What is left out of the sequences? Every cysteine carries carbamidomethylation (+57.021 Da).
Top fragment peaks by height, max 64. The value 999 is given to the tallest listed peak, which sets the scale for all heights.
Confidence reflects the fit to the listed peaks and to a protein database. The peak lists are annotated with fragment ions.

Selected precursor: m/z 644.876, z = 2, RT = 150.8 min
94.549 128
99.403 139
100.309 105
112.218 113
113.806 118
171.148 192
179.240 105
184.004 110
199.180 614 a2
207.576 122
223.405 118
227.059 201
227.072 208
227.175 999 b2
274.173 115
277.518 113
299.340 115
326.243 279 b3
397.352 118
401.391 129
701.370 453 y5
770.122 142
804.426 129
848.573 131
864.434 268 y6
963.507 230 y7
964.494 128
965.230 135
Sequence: LLVVYPWTQR(+14.02)
Reliability: unlikely, 35%
Could also be: other [likely, 65%]

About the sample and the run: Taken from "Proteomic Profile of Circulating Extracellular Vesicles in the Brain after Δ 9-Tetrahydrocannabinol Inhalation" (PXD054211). The sample analysed here came from Rattus norvegicus. Sample details: strain: Wistar; material: cerebrospinal fluid extracellular vesicles; extract: size-exclusion EV isolation, RIPA lysis, tryptic digest. Protein cleavage by trypsin. Instrument: Q Exactive HF-X.